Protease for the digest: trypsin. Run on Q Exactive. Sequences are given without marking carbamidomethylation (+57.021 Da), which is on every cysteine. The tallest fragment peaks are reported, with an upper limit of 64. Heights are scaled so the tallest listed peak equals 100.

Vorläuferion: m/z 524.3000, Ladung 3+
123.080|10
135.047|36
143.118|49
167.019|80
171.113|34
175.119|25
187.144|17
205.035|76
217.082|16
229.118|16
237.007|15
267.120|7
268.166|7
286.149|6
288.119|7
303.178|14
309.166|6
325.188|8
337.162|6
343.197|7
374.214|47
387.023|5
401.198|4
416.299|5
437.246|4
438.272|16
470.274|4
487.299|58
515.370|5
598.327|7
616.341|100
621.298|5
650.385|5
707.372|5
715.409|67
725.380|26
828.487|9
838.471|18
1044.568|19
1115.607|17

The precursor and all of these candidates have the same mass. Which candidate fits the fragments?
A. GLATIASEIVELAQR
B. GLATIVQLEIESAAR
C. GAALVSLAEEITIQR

A fits best. A count of matched b and y ions gives 11 for A, 4 for B and 2 for C.

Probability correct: 0.99
Fragment assignments:
175.119 y1
303.178 y2
374.214 y3
487.299 y4
616.341 y5
715.409 y6
828.487 y7
1044.568 y9
1115.607 y10
171.113 b2
343.197 b4
286.149 y2-NH3
470.274 y4-NH3
598.327 y5-H2O
325.188 b4-H2O
438.272 b5-H2O
725.380 b8-H2O
838.471 b9-H2O
143.118 a2
217.082 internal SE
229.118 internal VE
288.119 internal ASE